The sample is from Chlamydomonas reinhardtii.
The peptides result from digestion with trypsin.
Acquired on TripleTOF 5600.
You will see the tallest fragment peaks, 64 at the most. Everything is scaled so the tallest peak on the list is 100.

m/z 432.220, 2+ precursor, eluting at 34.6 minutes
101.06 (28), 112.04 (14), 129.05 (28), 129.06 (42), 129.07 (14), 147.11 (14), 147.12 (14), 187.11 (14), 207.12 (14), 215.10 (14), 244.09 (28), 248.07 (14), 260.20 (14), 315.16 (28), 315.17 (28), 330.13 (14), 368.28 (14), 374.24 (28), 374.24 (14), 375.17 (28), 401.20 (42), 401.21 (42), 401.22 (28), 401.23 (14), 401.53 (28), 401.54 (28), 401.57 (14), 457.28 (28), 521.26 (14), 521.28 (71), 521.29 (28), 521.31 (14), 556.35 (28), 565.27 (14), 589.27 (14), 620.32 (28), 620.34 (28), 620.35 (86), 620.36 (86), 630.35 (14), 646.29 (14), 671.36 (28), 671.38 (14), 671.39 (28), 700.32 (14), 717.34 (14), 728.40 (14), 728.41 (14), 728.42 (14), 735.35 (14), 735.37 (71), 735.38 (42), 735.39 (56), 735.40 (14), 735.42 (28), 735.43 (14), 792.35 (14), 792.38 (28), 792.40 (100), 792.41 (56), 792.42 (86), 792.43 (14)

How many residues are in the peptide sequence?
It contains 8 residues.

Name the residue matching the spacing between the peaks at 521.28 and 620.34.
A gap of 99.06 fits valine (V), residue mass 99.07.

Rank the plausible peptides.
1. AGDVM(+15.99)NIK | 0.99

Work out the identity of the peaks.
129.07 [b2]; 147.12 [y1]; 260.20 [y2]; 374.24 [y3]; 457.28 [y4-64]; 521.28 [y4]; 556.35 [y5-64]; 620.34 [y5]; 671.38 [y6-64]; 735.37 [y6]; 792.40 [y7]

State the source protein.
Uncharacterized protein (CHLRE_18g750047v5, A0A2K3CNK7), residues 3766 to 3773; it is shared, with other genes numbering 3.

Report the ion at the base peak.
The ion y7 accounts for m/z 792.40: the last 7 residues (GDVMNIK), charge 1+.